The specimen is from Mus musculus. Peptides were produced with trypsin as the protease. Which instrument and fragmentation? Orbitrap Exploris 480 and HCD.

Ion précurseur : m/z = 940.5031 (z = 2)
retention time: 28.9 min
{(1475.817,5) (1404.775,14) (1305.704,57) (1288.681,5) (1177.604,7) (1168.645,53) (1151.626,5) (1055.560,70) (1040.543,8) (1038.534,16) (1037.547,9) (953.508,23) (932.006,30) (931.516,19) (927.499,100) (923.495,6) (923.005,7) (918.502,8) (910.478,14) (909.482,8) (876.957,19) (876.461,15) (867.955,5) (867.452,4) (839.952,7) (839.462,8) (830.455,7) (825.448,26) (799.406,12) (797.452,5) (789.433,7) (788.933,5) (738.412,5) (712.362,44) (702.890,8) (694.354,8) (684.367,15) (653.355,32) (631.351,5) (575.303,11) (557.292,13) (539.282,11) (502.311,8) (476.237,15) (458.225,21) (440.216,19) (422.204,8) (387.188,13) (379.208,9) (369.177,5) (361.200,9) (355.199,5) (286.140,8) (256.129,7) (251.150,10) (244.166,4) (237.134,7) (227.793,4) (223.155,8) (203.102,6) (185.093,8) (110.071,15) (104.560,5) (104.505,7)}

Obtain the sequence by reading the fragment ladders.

The uncharged mass of the precursor at m/z 940.5031 (2+) is 1878.992 Da.

Start at 19.018 (water plus a proton) and follow the y series from the C-terminus:
y? 502.311: +483.293 = a gap, left open
y? 631.351: +129.040 = E
y? 830.455: +199.104 = a mass that would fit A + Q
y? 927.499: +97.044 = P
y? 1055.560: +128.061 = Q
y? 1168.645: +113.085 = L/I
y? 1305.704: +137.059 = H
y? 1404.775: +99.071 = V
y? 1475.817: +71.042 = A
Interval from the last y ion to the full peptide (MH+): 404.18 = a gap, left open

b ions read from the N-terminal end; the starting point is a proton (1.007):
b2 203.102: +202.095 = a mass that would fit A + M, or T + T
b? 476.237: +273.135 = a gap, left open
b? 575.303: +99.066 = V
b? 712.362: +137.059 = H
b? 825.448: +113.086 = L/I
b? 953.508: +128.060 = Q

Joining the ladders at b 203.102 and y 1475.817: 202.09 = a mass that would fit A + M, or T + T

So far the sequence reads [202.095][202.09]AVHLQP[199.104]E[483.293], with masses in place of the unread parts. L = Leu or Ile.

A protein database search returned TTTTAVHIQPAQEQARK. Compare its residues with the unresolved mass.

Gap 202.095 -> TT (202.095)
Gap 202.09 -> TT (202.095)
Gap 199.104 -> AQ (199.096)
Gap 483.293 -> QARK (483.292)
Its calculated mass is 1878.991 Da, and the precursor gives 1878.992.

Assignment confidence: 99%
Peak annotations: 502.311 -> y4, 631.351 -> y5, 830.455 -> y7, 927.499 -> y8, 1055.560 -> y9, 1168.645 -> y10, 1305.704 -> y11, 653.355 -> y11^2, 1404.775 -> y12, 702.890 -> y12^2, 1475.817 -> y13, 738.412 -> y13^2, 788.933 -> y14^2, 839.462 -> y15^2, 203.102 -> b2, 476.237 -> b5, 575.303 -> b6, 712.362 -> b7, 825.448 -> b8, 953.508 -> b9, 867.452 -> b16^2, 909.482 -> y8-H2O, 910.478 -> y8-NH3, 1037.547 -> y9-H2O, 1038.534 -> y9-NH3, 1151.626 -> y10-NH3, 1288.681 -> y11-NH3, 185.093 -> b2-H2O, 286.140 -> b3-H2O, 387.188 -> b4-H2O, 458.225 -> b5-H2O, 557.292 -> b6-H2O, 694.354 -> b7-H2O, 684.367 -> a7, 797.452 -> a8, 223.155 -> internal-HI-CO, 237.134 -> internal-VH, 251.150 -> internal-HI, 379.208 -> internal-HIQ, 110.071 -> immonium H, 789.433 -> y14^2 isotope, 867.955 -> b16^2 isotope